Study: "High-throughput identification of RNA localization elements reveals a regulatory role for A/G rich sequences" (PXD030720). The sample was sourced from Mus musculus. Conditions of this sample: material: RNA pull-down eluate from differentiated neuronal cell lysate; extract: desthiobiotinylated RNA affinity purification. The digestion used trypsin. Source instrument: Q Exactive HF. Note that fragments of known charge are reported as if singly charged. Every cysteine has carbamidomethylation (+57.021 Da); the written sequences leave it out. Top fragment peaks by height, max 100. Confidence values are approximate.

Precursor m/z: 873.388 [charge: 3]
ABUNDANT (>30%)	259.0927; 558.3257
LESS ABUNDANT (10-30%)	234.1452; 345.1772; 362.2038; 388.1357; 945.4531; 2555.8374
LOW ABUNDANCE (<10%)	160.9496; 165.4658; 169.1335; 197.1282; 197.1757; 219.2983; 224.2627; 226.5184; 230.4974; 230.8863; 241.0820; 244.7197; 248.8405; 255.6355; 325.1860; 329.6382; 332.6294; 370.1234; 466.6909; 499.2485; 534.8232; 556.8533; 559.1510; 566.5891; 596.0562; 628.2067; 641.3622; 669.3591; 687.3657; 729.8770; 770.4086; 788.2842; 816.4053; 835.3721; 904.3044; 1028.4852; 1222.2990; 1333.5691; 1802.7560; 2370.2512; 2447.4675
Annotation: y2 at 234.15, y3 at 362.20, y5 at 558.33, y6 at 687.37, y7 at 816.41, y8 at 945.45, b7 at 641.36, b8 at 770.41, b10 at 1028.49, b16 at 1802.76, y3-NH3 at 345.18, y6-H2O at 669.36, int PV-CO at 169.13, int PV at 197.13, int EE-H2O at 241.08, int EE at 259.09, int PVQ at 325.19, int EEE-H2O at 370.12, int EEE at 388.14
Best match: ALSQAAVEEEEEEEEEEEPVQSK
Conf.: 0.90
PTMs: none | Formula: C107H168N26O50 | Calculated mass: 2617.1403 Da